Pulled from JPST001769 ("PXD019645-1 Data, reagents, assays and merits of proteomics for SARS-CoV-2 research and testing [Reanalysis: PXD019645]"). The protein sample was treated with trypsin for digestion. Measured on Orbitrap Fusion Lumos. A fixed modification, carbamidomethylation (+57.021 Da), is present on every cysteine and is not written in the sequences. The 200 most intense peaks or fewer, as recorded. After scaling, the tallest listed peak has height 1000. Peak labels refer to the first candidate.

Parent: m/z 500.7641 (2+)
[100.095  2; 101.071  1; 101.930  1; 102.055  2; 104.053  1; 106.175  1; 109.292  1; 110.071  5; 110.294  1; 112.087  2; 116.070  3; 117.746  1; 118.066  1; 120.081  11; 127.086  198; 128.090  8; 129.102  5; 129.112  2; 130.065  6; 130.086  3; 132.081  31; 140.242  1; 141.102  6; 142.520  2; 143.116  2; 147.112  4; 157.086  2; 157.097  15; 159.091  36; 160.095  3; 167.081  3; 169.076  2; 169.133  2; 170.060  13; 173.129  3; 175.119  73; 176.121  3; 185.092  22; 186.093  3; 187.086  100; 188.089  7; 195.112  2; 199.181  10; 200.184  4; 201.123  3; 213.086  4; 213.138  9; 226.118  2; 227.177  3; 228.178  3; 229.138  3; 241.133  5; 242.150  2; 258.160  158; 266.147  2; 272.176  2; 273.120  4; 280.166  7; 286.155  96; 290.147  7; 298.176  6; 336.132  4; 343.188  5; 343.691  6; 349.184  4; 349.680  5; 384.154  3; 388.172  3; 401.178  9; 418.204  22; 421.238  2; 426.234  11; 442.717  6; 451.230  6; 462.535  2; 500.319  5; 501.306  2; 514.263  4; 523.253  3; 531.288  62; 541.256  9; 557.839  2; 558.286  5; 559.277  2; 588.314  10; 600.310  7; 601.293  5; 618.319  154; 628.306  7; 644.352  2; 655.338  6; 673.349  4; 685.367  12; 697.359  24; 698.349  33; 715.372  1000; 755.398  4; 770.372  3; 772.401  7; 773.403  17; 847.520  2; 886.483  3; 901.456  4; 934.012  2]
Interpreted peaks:
y1 +R: 175.12
y2 +D: 290.15
y3 +Q: 418.20
y4 +L: 531.29
y4 2+: 266.15
y5 +S: 618.32
y6 +P: 715.37
y7 +W: 901.46
y7 2+: 451.23
b2 +VW: 286.16
y2-NH3: 273.12
y3-NH3: 401.18
y4-NH3: 514.26
y5-H2O: 600.31
y5-NH3: 601.29
y6-H2O: 697.36
y6-NH3: 698.35
y6-H2O 2+: 349.18
y6-NH3 2+: 349.68
y7-NH3 2+: 442.72
a2: 258.16
int PS-CO: 157.10
int PS-H2O: 167.08
int SL-CO: 173.13
int PS: 185.09
int SL: 201.12
int LQ: 242.15
int PSL-H2O: 280.17
int PSL: 298.18
int PSLQ: 426.23
imm(Q): 101.07
imm(R-NH3): 112.09
imm(R): 129.11
imm(W): 159.09
imm(W) M+1: 160.10
y1 M+1: 176.12
int PS M+1: 186.09
Peptide: VWPSLQDR
P(correct): 98%
Elemental formula: C45H69N13O13
Monoisotopic mass: 999.5138 Da
Precursor mass error: -0.1 ppm
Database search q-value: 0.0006
Observed mass: 999.514 Da
Order not fixed by the main ion series: none